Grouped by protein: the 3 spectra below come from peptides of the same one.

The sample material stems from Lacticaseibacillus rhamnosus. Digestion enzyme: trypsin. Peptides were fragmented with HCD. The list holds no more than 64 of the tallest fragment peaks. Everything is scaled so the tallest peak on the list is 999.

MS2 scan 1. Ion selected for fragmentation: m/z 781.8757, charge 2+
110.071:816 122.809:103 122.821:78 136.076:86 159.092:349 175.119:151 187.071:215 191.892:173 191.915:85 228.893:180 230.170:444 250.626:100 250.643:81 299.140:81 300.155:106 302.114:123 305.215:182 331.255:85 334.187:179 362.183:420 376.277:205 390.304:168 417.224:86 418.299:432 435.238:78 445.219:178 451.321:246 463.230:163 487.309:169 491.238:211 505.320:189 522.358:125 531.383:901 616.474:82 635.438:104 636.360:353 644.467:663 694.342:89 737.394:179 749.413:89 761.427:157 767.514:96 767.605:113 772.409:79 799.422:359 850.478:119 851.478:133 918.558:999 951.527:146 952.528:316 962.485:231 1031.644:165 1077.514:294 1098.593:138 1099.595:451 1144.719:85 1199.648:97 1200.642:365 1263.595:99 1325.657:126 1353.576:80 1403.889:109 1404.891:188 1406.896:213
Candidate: DALWDYYMEK(tmt)
Confidence: near certain
Assignments: 376.277 [y1], 505.320 [y2], 636.360 [y3], 799.422 [y4], 962.485 [y5], 1077.514 [y6], 1263.595 [y7], 187.071 [b2], 300.155 [b3], 487.309 [y2-H2O], 136.076 [imm Y], 159.092 [imm W], 230.170 [tag ion]

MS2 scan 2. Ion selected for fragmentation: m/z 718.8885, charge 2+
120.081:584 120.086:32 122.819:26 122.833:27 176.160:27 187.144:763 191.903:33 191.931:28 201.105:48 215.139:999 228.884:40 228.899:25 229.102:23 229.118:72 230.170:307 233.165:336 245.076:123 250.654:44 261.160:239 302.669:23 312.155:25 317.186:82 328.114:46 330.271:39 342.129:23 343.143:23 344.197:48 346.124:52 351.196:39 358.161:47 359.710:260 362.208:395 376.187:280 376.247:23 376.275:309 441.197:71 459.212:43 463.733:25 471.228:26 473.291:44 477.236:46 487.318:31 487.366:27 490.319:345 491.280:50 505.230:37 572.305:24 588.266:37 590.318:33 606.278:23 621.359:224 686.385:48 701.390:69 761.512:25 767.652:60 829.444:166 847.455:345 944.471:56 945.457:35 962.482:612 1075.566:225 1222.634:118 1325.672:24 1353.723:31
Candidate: TLFLDEPMNK(tmt)
Confidence: near certain
Assignments: 376.275 [y1], 490.319 [y2], 621.359 [y3], 847.455 [y5], 962.482 [y6], 1075.566 [y7], 1222.634 [y8], 215.139 [b2], 362.208 [b3], 590.318 [b5], 473.291 [y2-NH3], 701.390 [y4-NH3], 829.444 [y5-H2O], 944.471 [y6-H2O], 945.457 [y6-NH3], 344.197 [b3-H2O], 572.305 [b5-H2O], 187.144 [a2], 201.105 [int. PM-CO], 229.102 [int. PM], 229.118 [int. LD], 233.165 [int. LF-CO], 245.076 [int. DE], 261.160 [int. LF], 342.129 [int. DEP], 343.143 [int. PMN], 358.161 [int. LDE], 376.187 [int. FLD], 505.230 [int. FLDE], 120.081 [imm F], 230.170 [tag ion]

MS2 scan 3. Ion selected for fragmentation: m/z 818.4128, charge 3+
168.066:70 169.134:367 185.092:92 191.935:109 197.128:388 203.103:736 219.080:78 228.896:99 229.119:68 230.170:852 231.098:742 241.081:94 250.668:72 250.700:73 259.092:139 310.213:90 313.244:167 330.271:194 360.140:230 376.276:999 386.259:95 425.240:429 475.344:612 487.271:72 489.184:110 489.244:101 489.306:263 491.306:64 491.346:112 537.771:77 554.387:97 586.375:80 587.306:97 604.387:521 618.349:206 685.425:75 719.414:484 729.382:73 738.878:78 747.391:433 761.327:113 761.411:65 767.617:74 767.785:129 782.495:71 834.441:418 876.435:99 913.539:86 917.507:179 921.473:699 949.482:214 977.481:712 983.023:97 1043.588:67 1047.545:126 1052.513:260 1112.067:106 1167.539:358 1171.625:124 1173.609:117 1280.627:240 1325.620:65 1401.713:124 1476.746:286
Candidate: TEEEMK(tmt)PVLDMSDDEVK(tmt)
Confidence: near certain
Assignments: 376.276 [y1], 475.344 [y2], 604.387 [y3], 719.414 [y4], 834.441 [y5], 921.473 [y6], 1052.513 [y7], 1167.539 [y8], 1280.627 [y9], 1476.746 [y11], 738.878 [y11++], 917.507 [y12++], 983.023 [y13++], 1047.545 [y14++], 1112.067 [y15++], 231.098 [b2], 360.140 [b3], 489.184 [b4], 977.481 [b6], 489.244 [b6++], 537.771 [b7++], 1173.609 [b8], 587.306 [b8++], 1401.713 [b10], 586.375 [y3-H2O], 203.103 [a2], 949.482 [a6], 169.134 [int. PV-CO], 197.128 [int. PV], 219.080 [int. MS], 229.119 [int. LD], 241.081 [int. EE-H2O], 259.092 [int. EE], 310.213 [int. PVL], 425.240 [int. PVLD], 489.306 [int. MK(tmt)], 554.387 [int. K(tmt)PV], 618.349 [int. EMK(tmt)], 685.425 [int. MK(tmt)PV], 747.391 [int. EEMK(tmt)], 230.170 [tag ion]

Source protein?
Uncharacterized protein (BWR10_11775, A0A0E3CPJ0).

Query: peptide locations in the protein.
TLFLDEPMNK (9-18), DALWDYYMEK (31-40), TEEEMKPVLDMSDDEVK (48-64).

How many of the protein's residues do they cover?
The protein has 73 residues and they cover 37 of them (51%).